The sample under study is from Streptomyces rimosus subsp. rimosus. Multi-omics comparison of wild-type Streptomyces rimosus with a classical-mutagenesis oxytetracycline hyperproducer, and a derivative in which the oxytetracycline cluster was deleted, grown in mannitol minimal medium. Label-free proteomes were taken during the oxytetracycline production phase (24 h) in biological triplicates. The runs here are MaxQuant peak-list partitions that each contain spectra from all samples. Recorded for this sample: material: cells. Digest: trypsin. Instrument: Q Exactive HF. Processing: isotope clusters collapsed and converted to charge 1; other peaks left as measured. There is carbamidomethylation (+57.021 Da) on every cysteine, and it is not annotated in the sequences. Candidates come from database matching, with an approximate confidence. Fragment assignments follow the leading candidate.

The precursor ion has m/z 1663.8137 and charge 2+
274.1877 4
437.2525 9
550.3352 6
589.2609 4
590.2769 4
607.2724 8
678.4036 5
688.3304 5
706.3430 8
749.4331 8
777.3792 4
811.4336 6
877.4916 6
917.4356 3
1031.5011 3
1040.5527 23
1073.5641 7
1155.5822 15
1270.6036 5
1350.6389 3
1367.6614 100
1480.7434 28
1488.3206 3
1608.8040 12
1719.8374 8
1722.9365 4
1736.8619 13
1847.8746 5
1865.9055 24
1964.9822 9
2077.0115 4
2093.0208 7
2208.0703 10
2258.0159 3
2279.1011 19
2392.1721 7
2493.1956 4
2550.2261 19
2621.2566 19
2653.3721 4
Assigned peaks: 274.19 [y2] | 437.25 [y3] | 550.34 [y4] | 589.26 [b6-18] | 607.27 [b6] | 688.33 [b7-18] | 706.34 [b7] | 749.43 [y6] | 777.38 [b8] | 877.49 [y7] | 917.44 [b10-18] | 1040.55 [y8] | 1155.58 [y9] | 1270.60 [y10] | 1350.64 [y11-17] | 1367.66 [y11] | 1480.74 [y12] | 1608.80 [y13] | 1719.84 [y14-17] | 1736.86 [y14] | 1847.87 [y15-18] | 1865.91 [y15] | 1964.98 [y16] | 2093.02 [y17] | 2208.07 [y18] | 2279.10 [y19] | 2392.17 [y20] | 2550.23 [y22]
Interpretation: YETAAAVAGTLADQVEQQLPDDYQAQLYVR (confident)
Modified residues: none
Elemental formula: C146H224N38O51
Theoretical neutral mass: 3325.6103 Da
Matched intensity: 85%
Bonds covered: 21 of 29
Source protein: Peptidase M16 inactive domain protein (SRIMR7_10005, A0ABY3YWU7)